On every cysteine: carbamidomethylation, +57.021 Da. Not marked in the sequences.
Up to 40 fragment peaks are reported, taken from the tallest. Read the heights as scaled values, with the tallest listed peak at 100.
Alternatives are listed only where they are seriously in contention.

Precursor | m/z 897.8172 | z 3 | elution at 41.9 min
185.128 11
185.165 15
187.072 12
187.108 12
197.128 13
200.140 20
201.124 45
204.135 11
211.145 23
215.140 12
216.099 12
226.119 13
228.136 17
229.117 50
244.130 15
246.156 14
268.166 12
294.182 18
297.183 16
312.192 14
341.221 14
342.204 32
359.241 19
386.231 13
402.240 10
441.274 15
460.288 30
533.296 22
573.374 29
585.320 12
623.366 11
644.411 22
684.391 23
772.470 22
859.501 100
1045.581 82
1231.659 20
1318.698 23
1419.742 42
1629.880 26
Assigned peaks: y2 = 246.16, y3 = 359.24, y4 = 460.29, y5 = 573.37, y6 = 644.41, y7 = 772.47, y8 = 859.50, y9 = 1045.58, y10 = 1231.66, y11 = 1318.70, y12 = 1419.74, y14 = 1629.88, b2 = 229.12, b3 = 342.20, b4 = 441.27, b6 = 585.32, b7 = 684.39, a2 = 201.12, int(AL) = 185.13, int(VS) = 187.11, int(IT-H2O) = 197.13, int(PI) = 211.15, int(IT) = 215.14, int(SQ) = 216.10, int(QP) = 226.12, int(VSG) = 244.13, int(PIT-H2O) = 294.18, int(PIT) = 312.19
Best candidate: N[+0.9840]LIVSGVYSQPITSWWSQALTLAR - probable, 90%
Modified residues: deamidation on N1; Formula: C124H191N31O36; Theoretical neutral mass: 2690.4068 Da; Error: +8.5 ppm; Intensity explained: 81%; Backbone bonds with an ion: 17 of 23; Protein: Putative Vitamin B12 transporter BtuB (NITMOv2_1830, A0A0K2GBC1); Protein positions: 282-305; Organism: Nitrospira moscoviensis; Order taken from the database: N1-L2, S5-G6, Y8-Q10, P11-I12, A23-R24

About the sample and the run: The sample under study is from Nitrospira moscoviensis. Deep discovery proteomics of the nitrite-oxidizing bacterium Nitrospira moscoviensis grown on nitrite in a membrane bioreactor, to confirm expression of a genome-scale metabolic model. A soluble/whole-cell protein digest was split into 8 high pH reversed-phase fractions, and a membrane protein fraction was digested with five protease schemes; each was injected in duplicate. Sample conditions: strain: M-1; genome: NZ_CP011801.1; material: cells; medium: NOB mineral salts medium with nitrite; setting: membrane bioreactor, steady state; extract: membrane protein fraction (DDM solubilised). For digestion, trypsin was used. The data come from Q Exactive.